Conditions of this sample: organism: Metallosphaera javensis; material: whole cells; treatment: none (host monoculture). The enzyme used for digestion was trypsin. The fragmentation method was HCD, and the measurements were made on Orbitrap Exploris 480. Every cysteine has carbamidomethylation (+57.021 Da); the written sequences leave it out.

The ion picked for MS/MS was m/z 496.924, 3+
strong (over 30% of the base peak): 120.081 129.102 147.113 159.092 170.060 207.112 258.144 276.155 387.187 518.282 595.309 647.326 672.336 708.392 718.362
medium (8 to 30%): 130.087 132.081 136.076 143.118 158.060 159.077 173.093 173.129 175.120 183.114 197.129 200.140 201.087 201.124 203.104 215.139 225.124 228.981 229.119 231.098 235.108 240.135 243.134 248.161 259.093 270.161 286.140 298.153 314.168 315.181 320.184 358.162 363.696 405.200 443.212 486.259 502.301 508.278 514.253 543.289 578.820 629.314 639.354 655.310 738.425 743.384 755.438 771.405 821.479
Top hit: WKIDEVAELEEK
ID confidence: 99%
Other candidates: -
Theoretical neutral mass: 1487.7508 Da | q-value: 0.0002 | Precursor neutral mass: 1487.750 Da | Order not shown by the fragments: W1-K2, I3-D4
Peak assignments:
y1	147.113
y2	276.155
y3	405.200
y3 2+	203.104
y4	518.282
y5	647.326
y6	718.362
b2	315.181
b4	543.289
b5	672.336
b6	771.405
y1-H2O	129.102
y1-NH3	130.087
y2-H2O	258.144
y3-H2O	387.187
y5-H2O	629.314
b2-NH3	298.153
b5-NH3	655.310
internal-AE-CO	173.093
internal-AE	201.087
internal-ID-CO	201.124
internal-EL-CO	215.139
internal-EL-H2O	225.124
internal-ID	229.119
internal-EE-CO	231.098
internal-EL	243.134
internal-EE	259.093
internal-IDE	358.162
internal-AELE	443.212
internal-KIDE	486.259
immonium W	159.092